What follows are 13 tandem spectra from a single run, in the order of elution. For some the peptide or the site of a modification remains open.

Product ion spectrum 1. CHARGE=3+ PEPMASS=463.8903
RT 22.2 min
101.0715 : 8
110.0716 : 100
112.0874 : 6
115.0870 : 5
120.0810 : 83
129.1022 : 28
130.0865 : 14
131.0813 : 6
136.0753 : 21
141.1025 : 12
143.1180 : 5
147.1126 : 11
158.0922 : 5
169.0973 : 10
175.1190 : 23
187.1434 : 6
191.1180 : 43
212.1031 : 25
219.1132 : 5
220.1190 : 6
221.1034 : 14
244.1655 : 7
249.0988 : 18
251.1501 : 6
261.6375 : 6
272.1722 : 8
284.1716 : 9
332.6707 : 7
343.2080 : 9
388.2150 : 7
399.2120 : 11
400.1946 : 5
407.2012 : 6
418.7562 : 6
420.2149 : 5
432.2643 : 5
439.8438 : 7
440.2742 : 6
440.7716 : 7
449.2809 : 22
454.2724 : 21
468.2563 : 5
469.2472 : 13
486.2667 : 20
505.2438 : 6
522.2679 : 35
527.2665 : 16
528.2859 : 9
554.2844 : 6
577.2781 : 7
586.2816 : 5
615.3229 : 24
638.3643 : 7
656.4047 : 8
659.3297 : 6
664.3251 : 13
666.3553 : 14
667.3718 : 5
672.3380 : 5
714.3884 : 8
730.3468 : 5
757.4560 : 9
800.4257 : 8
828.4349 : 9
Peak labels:
m/z 110.0716: imm H
m/z 120.0810: imm F
m/z 129.1022: y1-H2O
m/z 130.0865: y1-NH3
m/z 147.1126: y1
m/z 191.1180: a2
m/z 219.1132: b2
m/z 284.1716: y2
m/z 468.2563: y4-H2O
m/z 469.2472: y8^2
m/z 486.2667: y4
m/z 554.2844: y10-CH4SO^2
m/z 577.2781: y10-H2O^2
m/z 586.2816: y10^2
m/z 800.4257: y7
Interpretation: AFSM[Oxidation]HSNLTTHK
P(correct): 80%
Other contenders: none in contention
Measured neutral mass: 1388.649 Da

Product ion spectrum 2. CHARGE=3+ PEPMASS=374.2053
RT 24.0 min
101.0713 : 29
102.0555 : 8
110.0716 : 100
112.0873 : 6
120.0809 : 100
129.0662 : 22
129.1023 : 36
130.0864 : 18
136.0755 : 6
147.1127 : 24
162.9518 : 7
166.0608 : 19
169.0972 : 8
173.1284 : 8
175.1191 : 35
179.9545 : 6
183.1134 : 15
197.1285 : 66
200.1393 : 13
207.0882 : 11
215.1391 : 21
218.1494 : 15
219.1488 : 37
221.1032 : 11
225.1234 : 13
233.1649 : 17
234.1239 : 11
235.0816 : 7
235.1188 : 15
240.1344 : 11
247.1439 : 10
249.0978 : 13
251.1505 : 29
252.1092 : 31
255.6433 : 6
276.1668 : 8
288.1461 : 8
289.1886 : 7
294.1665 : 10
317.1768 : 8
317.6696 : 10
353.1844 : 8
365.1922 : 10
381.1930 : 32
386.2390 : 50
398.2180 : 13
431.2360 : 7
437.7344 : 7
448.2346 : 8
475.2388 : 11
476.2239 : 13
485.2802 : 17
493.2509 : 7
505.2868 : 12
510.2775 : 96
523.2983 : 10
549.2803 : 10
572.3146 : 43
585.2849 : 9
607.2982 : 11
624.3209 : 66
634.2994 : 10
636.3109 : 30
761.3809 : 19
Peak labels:
m/z 110.0716: imm H
m/z 112.0873: imm R-NH3
m/z 120.0809: imm F
m/z 175.1191: y1
m/z 219.1488: a2
m/z 247.1439: b2
m/z 255.6433: y4^2
m/z 276.1668: y2
m/z 365.1922: int. IHN
m/z 381.1930: y6^2
m/z 398.2180: int. FIH
m/z 437.7344: y7^2
m/z 493.2509: y4-NH3
m/z 510.2775: y4
m/z 607.2982: y5-NH3
m/z 624.3209: y5
m/z 761.3809: y6
Interpretation: VFIHNPHTR
P(correct): 99%
Other contenders: none in contention
Molecular formula: C51H77N17O12
Calculated mass: 1119.5938 Da
Precursor mass error: +0.3 ppm
Bond coverage: 6 of 8
Measured neutral mass: 1119.594 Da

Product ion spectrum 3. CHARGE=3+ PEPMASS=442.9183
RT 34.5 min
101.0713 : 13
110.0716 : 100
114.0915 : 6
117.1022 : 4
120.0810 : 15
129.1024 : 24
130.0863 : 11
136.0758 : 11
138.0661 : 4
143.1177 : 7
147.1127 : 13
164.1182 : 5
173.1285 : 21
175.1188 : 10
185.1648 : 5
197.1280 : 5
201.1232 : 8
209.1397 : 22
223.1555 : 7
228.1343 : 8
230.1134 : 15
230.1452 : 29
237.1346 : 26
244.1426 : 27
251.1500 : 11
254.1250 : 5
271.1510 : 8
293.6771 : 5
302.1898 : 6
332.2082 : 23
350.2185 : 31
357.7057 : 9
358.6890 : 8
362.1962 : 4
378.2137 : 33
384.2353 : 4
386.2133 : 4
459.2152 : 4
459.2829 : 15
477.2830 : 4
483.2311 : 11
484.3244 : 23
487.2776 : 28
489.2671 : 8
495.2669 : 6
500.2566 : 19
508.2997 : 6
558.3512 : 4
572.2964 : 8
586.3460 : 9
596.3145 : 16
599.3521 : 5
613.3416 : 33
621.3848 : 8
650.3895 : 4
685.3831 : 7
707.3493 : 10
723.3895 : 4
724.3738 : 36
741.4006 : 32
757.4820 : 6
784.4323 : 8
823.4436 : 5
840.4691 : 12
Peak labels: none
Interpretation: no peptide assigned
Measured neutral mass: 1325.733 Da

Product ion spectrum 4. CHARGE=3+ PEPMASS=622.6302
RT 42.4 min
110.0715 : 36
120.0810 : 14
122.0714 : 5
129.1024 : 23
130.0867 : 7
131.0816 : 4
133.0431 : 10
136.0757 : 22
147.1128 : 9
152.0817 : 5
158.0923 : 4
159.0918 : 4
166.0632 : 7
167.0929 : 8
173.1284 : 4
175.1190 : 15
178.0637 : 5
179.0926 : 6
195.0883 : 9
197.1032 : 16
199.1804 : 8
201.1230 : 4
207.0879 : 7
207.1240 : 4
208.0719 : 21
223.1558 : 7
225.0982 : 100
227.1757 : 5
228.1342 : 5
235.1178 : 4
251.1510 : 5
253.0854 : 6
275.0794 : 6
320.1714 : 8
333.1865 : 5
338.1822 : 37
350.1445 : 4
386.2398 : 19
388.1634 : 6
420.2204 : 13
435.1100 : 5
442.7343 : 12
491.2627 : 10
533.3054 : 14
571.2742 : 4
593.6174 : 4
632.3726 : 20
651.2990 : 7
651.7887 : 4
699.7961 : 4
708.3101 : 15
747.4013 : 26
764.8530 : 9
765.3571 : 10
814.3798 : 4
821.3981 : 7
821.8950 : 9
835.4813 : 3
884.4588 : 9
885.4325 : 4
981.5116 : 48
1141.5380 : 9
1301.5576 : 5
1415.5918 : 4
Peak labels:
m/z 110.0715: imm H
m/z 133.0431: imm C(cam)
m/z 158.0923: y1-NH3
m/z 173.1284: int. LS-CO
m/z 175.1190: y1
m/z 197.1032: a2
m/z 199.1804: int. LL-CO
m/z 201.1230: int. LS
m/z 207.0879: b2-H2O
m/z 207.1240: int. PH-CO
m/z 223.1558: int. HL-CO
m/z 225.0982: b2
m/z 227.1757: int. LL
m/z 228.1342: int. LN
m/z 235.1178: int. PH
m/z 251.1510: int. HL
m/z 275.0794: int. NC[Carbamidomethyl]
m/z 320.1714: b3-H2O
m/z 333.1865: y3
m/z 338.1822: b3
m/z 350.1445: int. PHD
m/z 388.1634: int. LNC[Carbamidomethyl]
m/z 420.2204: y4
m/z 435.1100: int. NC[Carbamidomethyl]C[Carbamidomethyl]
m/z 442.7343: y8^2
m/z 491.2627: y9^2
m/z 533.3054: y5
m/z 571.2742: y10^2
m/z 593.6174: y15^3
m/z 632.3726: y6
m/z 651.2990: y11^2
m/z 699.7961: y12-NH3^2
m/z 708.3101: y12^2
m/z 747.4013: y7
m/z 764.8530: y13^2
m/z 765.3571: y13^2+i
m/z 821.3981: y14^2
m/z 821.8950: y14^2+i
m/z 884.4588: y8
m/z 981.5116: y9
m/z 1141.5380: y10
m/z 1301.5576: y11
Interpretation: SHLLNC[Carbamidomethyl]C[Carbamidomethyl]PHDVLSGTR
P(correct): 99%
Other contenders: none in contention
Molecular formula: C76H124N26O25S2
Calculated mass: 1864.8672 Da
Precursor mass error: +0.8 ppm
Bond coverage: 14 of 15
Measured neutral mass: 1864.869 Da

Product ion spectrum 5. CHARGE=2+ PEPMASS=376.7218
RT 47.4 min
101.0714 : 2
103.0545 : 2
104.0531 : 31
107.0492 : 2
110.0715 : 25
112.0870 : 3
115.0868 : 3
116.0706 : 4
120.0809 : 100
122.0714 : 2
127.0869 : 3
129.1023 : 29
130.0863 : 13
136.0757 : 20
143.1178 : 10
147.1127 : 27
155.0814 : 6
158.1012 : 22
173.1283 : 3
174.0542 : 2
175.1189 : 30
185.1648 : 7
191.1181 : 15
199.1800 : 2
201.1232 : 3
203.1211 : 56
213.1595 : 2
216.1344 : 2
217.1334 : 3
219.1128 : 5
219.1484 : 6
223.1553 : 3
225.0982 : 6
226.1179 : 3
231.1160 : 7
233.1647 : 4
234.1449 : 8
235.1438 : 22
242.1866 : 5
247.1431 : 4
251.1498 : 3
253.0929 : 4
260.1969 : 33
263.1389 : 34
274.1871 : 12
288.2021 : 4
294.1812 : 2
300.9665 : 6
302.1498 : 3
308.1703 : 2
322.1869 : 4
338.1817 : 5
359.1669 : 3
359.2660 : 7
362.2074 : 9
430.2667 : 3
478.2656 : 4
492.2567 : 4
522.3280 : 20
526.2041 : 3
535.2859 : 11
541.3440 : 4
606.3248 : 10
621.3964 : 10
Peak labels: none
Interpretation: not identified
Measured neutral mass: 751.429 Da

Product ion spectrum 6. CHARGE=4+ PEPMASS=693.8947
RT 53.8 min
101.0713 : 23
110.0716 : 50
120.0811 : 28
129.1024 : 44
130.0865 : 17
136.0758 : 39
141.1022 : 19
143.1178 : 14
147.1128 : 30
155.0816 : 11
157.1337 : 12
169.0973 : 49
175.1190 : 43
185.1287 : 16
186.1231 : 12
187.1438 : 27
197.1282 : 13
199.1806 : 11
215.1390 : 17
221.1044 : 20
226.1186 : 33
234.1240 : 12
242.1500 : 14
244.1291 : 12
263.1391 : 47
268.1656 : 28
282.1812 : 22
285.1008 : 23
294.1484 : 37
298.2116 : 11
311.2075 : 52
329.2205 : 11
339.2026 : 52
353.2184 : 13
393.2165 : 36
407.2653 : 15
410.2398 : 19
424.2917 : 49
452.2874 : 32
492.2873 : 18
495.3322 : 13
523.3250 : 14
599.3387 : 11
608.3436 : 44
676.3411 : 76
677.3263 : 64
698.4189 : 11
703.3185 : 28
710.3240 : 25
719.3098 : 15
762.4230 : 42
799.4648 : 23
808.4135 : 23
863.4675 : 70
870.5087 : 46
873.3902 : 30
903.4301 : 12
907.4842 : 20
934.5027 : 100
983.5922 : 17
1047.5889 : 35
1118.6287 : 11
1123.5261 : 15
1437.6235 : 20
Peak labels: none
Interpretation: unidentified
Measured neutral mass: 2771.550 Da

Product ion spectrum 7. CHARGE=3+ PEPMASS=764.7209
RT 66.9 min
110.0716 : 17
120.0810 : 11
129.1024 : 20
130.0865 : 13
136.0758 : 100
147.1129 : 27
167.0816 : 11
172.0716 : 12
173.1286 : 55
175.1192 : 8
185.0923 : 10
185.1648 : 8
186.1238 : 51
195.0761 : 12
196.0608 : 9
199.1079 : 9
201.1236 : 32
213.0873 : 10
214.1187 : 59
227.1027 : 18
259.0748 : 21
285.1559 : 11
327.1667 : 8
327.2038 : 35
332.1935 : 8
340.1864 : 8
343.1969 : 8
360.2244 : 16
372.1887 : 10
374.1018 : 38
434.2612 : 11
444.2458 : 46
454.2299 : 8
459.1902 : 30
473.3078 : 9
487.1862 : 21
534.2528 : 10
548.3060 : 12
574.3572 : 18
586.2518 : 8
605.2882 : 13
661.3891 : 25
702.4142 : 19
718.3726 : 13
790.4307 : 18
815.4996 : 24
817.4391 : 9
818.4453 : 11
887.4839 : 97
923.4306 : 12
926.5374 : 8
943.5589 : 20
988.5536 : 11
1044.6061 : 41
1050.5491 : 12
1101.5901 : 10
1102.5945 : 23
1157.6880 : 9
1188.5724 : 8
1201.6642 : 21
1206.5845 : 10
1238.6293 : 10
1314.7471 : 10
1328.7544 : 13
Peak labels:
m/z 110.0716: imm H
m/z 129.1024: y1-H2O
m/z 130.0865: y1-NH3
m/z 136.0758: imm Y
m/z 147.1129: y1
m/z 213.0873: b2-CH4SO
m/z 259.0748: b2-H2O
m/z 340.1864: int. PEL
m/z 374.1018: b3-H2O
m/z 434.2612: y4
m/z 444.2458: y8^2
m/z 454.2299: int. PELN
m/z 487.1862: b4-H2O
m/z 548.3060: y5
m/z 586.2518: b5-H2O
m/z 661.3891: y6
m/z 718.3726: y13-NH3^2
m/z 790.4307: y7
m/z 887.4839: y8
m/z 923.4306: b8-H2O
m/z 1050.5491: y9
m/z 1238.6293: y11
Interpretation: EM[Oxidation]DIVVHTLSTYPELNSSIK
P(correct): 90%
Other contenders: none in contention
Molecular formula: C100H162N24O35S
Calculated mass: 2291.1355 Da
Precursor mass error: +2.3 ppm
Bond coverage: 8 of 19
Measured neutral mass: 2291.141 Da
Apparently also in the isolation window: NVIVNGLVLASDGQK, charge 2, m/z 763.93; its peaks: b2 214.1187, b3 327.2038, y3 332.1935, y5 534.2528, y6 605.2882, y8 817.4391, y11 1101.5901

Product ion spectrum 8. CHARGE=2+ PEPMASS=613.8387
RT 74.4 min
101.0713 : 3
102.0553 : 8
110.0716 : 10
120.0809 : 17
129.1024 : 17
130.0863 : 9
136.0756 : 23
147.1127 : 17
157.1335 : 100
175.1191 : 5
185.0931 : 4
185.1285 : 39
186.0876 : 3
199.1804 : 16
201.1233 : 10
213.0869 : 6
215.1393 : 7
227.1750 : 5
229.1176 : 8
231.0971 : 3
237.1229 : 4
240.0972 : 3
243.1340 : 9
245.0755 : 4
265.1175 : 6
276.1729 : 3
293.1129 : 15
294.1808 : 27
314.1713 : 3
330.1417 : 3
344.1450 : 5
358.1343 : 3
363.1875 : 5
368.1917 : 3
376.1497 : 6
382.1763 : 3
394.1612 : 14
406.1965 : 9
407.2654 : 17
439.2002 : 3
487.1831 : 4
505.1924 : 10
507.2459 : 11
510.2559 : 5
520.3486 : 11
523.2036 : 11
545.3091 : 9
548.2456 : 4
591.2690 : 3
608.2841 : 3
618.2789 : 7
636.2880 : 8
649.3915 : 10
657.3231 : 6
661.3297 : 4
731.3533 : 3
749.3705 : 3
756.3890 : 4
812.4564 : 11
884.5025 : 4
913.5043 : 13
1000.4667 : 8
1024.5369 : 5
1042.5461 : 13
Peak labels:
m/z 102.0553: imm E
m/z 120.0809: imm F
m/z 129.1024: y1-H2O
m/z 130.0863: y1-NH3
m/z 136.0756: imm Y
m/z 147.1127: y1
m/z 157.1335: a2
m/z 185.1285: b2
m/z 213.0869: int. ET-H2O
m/z 215.1393: int. LE-CO
m/z 231.0971: int. ET
m/z 237.1229: int. TY-CO
m/z 243.1340: int. LE
m/z 265.1175: int. TY
m/z 276.1729: y2-H2O
m/z 293.1129: int. YE
m/z 294.1808: y2
m/z 314.1713: b3
m/z 376.1497: int. ETY-H2O
m/z 394.1612: int. ETY
m/z 406.1965: int. YEI
m/z 407.2654: y3
m/z 507.2459: int. LETY
m/z 520.3486: y4
m/z 523.2036: int. ETYE
m/z 649.3915: y5
m/z 812.4564: y6
m/z 913.5043: y7
m/z 1024.5369: y8-H2O
m/z 1042.5461: y8
Interpretation: ALETYEIIFK
P(correct): 99%
Other contenders: none in contention
Molecular formula: C59H91N11O17
Calculated mass: 1225.6594 Da
Precursor mass error: +2.8 ppm
Bond coverage: 8 of 9
Measured neutral mass: 1225.663 Da
Apparently also in the isolation window: LLDEVFFSEK, charge 2, m/z 613.82; its peaks: b2 227.1750, y3 363.1875, y4 510.2559, y5 657.3231, y6 756.3890, y8 1000.4667

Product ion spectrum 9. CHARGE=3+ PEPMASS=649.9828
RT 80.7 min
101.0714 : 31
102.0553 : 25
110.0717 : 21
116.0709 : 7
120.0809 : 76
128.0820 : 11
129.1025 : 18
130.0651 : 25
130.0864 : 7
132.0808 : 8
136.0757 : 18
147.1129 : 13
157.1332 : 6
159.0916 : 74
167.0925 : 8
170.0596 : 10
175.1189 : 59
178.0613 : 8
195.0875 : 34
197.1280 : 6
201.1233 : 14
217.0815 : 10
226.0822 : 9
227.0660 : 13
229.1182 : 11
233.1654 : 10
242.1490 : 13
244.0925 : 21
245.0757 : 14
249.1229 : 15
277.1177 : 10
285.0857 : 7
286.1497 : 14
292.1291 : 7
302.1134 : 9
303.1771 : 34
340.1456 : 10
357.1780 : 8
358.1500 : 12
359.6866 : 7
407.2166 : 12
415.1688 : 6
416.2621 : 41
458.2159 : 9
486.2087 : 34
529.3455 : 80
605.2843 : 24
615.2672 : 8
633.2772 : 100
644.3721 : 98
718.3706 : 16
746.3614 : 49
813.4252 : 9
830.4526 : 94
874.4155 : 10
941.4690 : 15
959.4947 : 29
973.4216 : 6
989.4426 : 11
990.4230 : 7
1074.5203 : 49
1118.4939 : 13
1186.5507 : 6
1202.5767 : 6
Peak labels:
m/z 101.0714: imm Q
m/z 102.0553: imm E
m/z 110.0717: imm H
m/z 120.0809: imm F
m/z 136.0757: imm Y
m/z 159.0916: imm W
m/z 167.0925: a2
m/z 175.1189: y1
m/z 195.0875: b2
m/z 201.1233: int. DL-CO
m/z 217.0815: int. DE-CO
m/z 227.0660: int. DE-H2O
m/z 229.1182: int. DL
m/z 242.1490: int. LQ
m/z 244.0925: int. QD
m/z 245.0757: int. DE
m/z 286.1497: y2-NH3
m/z 292.1291: int. YGA
m/z 302.1134: int. WD
m/z 303.1771: y2
m/z 357.1780: int. LQD
m/z 358.1500: b3
m/z 407.2166: y6-NH3^2
m/z 415.1688: b4
m/z 416.2621: y3
m/z 458.2159: a5
m/z 486.2087: b5
m/z 529.3455: y4
m/z 605.2843: a6
m/z 615.2672: b6-H2O
m/z 633.2772: b6
m/z 644.3721: y5
m/z 718.3706: a7
m/z 746.3614: b7
m/z 813.4252: y6-NH3
m/z 830.4526: y6
m/z 874.4155: b8
m/z 959.4947: y7
m/z 989.4426: b9
m/z 1074.5203: y8
m/z 1118.4939: b10
m/z 1202.5767: y9
Interpretation: GHYGAFLQDEWDLLQR
P(correct): 99%
Other contenders: none in contention
Molecular formula: C89H126N24O26
Calculated mass: 1946.9275 Da
Precursor mass error: -0.5 ppm
Bond coverage: 14 of 15
Measured neutral mass: 1946.927 Da

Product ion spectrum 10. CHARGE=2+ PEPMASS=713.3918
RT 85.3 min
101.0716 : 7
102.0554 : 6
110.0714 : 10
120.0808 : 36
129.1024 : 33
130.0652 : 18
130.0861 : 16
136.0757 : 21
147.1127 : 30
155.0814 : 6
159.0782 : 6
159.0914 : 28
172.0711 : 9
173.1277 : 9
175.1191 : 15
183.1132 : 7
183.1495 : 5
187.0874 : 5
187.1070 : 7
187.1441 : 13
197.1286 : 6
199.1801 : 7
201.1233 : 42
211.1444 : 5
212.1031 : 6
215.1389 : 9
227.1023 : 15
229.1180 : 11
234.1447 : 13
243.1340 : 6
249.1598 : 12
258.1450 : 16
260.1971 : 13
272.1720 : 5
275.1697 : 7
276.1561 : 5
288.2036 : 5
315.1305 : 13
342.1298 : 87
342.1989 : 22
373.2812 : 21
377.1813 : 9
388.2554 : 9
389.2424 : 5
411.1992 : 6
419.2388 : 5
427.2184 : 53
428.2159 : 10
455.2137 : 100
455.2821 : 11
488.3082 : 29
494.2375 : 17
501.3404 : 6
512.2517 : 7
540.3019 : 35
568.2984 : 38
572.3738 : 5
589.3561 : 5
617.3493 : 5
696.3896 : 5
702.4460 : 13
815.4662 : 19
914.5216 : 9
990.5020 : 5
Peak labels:
m/z 101.0716: imm Q
m/z 102.0554: imm E
m/z 129.1024: y1-H2O
m/z 130.0861: y1-NH3
m/z 147.1127: y1
m/z 159.0914: imm W
m/z 197.1286: a2
m/z 258.1450: y2-NH3
m/z 275.1697: y2
m/z 388.2554: y3
m/z 411.1992: b3
m/z 494.2375: b4-H2O
m/z 501.3404: y4
m/z 512.2517: b4
m/z 572.3738: y5
m/z 815.4662: y7
m/z 914.5216: y8
Interpretation: [Gln->pyro-Glu]-QIWTVNEALIQK
P(correct): 99%
Other contenders: none in contention
Molecular formula: C66H104N16O19
Calculated mass: 1424.7664 Da
Precursor mass error: +1.9 ppm
Bond coverage: 8 of 11
Measured neutral mass: 1424.769 Da

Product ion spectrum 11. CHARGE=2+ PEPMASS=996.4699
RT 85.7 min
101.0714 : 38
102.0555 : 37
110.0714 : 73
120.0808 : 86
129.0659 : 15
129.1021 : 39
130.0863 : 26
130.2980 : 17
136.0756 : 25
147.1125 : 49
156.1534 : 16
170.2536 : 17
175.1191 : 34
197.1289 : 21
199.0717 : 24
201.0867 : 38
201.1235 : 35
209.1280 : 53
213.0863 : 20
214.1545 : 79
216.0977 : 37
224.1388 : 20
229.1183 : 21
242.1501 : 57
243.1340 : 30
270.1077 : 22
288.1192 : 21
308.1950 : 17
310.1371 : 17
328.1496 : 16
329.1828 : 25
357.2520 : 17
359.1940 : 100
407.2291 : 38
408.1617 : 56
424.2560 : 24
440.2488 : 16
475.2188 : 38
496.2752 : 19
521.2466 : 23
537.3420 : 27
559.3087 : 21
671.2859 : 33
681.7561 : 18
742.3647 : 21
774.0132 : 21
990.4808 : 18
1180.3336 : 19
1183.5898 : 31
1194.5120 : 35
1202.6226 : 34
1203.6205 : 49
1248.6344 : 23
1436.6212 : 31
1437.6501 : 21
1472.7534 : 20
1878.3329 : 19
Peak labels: none
Interpretation: no peptide assigned
Measured neutral mass: 1990.925 Da

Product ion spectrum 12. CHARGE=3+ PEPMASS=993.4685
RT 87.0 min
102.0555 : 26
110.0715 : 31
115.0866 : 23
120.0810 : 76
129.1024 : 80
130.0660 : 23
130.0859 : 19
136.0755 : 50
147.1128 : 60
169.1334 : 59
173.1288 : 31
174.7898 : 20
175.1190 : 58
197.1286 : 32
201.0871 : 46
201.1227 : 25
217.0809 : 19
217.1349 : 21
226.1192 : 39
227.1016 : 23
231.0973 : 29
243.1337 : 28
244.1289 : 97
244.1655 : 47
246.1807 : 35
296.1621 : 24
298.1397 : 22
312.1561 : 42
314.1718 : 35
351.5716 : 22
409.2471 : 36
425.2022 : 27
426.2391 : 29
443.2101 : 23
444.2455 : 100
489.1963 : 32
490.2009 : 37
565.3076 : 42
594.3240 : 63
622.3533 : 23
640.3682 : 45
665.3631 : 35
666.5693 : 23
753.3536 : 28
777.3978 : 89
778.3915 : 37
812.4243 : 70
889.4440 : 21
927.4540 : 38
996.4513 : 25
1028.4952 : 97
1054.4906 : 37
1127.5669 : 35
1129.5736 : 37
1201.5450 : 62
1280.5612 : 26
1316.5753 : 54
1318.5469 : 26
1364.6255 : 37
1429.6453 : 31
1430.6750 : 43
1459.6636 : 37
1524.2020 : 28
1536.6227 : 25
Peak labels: none
Interpretation: no confident match
Measured neutral mass: 2977.384 Da

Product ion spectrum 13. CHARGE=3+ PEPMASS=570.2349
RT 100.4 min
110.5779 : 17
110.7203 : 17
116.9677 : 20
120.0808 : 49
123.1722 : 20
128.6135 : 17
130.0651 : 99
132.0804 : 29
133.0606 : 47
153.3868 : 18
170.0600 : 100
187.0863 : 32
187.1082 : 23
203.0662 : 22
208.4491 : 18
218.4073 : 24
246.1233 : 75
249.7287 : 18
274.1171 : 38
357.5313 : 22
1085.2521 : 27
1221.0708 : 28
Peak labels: none
Interpretation: unknown
Measured neutral mass: 1707.683 Da

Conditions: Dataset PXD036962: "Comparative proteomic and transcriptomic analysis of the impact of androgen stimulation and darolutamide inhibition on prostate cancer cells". Organism: Homo sapiens. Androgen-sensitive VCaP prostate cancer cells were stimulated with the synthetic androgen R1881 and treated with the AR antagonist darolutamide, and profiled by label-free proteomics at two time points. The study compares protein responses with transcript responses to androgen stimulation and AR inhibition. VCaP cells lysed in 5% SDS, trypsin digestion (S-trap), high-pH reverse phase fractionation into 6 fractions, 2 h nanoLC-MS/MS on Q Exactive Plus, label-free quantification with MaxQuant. Experimental condition: strain: VCaP; material: prostate cancer cell line. The peptides result from digestion with trypsin. Measured on Q Exactive Plus (HCD).